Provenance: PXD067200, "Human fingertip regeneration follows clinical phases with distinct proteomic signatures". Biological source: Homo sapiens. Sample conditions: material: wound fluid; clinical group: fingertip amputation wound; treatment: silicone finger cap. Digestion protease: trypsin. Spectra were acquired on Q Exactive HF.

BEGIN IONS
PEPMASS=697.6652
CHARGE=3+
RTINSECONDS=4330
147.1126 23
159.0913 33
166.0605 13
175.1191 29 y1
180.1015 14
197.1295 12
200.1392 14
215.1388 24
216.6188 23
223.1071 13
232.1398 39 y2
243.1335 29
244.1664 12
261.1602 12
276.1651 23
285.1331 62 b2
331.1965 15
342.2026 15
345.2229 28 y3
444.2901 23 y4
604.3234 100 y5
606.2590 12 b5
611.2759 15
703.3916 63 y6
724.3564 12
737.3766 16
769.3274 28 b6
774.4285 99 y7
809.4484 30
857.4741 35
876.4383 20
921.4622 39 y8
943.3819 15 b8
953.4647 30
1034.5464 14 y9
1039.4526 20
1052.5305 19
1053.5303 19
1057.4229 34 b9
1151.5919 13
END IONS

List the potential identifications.
1. FHSAYYSSNLM(ox)AVC(cam)VLGR (almost certain, 99%)

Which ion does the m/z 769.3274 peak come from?
The peak at m/z 769.3274 is b6: the first 6 residues (FHSAYY), charge 1+.

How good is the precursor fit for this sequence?
From the calculated m/z, 697.6644, an error of +1.1 ppm follows.

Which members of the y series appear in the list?
y1, y2, y3, y4, y5, y6, y7, y8 and y9.

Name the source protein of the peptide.
Insulin-degrading enzyme (IDE, P14735), residues 244 to 261.